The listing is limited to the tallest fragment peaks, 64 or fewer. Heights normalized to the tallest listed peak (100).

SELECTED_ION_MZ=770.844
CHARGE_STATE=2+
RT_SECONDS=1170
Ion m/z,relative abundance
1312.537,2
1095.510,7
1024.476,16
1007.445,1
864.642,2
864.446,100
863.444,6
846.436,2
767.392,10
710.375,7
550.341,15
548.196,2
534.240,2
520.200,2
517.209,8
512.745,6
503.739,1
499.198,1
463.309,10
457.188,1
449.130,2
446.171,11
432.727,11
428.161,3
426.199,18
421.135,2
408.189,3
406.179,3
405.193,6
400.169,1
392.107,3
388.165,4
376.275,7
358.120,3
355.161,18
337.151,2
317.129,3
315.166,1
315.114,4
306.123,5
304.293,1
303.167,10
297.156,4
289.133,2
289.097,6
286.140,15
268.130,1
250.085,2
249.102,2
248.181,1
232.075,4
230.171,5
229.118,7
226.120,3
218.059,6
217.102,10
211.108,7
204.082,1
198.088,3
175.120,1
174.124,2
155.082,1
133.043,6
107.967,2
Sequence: (+42.01)-SVGC(+57.02)AC(+57.02)PGC(+57.02)SSK(+229.16) (0.99)
PTMs: acetylation on the N-terminus, carbamidomethylation on C4, carbamidomethylation on C6, carbamidomethylation on C9 and a TMT 6/10/11-plex tag on K12
Elemental formula: C57[13C]4H102N17[15N]O22S3
Theoretical neutral mass: 1539.6683 Da
Explained intensity: 71%
Protein's organism: Rattus norvegicus
Fragment annotation:
y6: 864.446
y7: 1024.476
y3: 550.341
b3: 286.140
y6++: 432.727
b4: 446.171
y5: 767.392
y2: 463.309
b5: 517.209
b2-H2O: 211.108
y1: 376.275
b2: 229.118
y8: 1095.510
y4: 710.375
int(GC(+57.02)A): 289.097
imm C(cam): 133.043
int(GC(+57.02)): 218.059
y7++: 512.745
intact tag: 230.171
int(C(+57.02)A): 232.075
int(C(+57.02)PG): 315.114
int(VGC(+57.02)A): 388.165
int(VGC(+57.02)): 317.129
int(C(+57.02)AC(+57.02)): 392.107
b4-H2O: 428.161
int(GC(+57.02)AC(+57.02)): 449.130
y6-H2O: 846.436
b5-H2O: 499.198
int(C(+57.02)A-CO): 204.082
y7-H2O++: 503.739
y7-NH3: 1007.445
b3-H2O: 268.130
int(PG): 155.082

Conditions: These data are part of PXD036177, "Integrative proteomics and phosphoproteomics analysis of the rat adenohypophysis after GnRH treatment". Organism: Rattus norvegicus. Experimental condition: material: adenohypophysis; multiplexed conditions: negative control and GnRH (gonadorelin) treated. Proteolysis: trypsin. Measured on Q Exactive HF (HCD).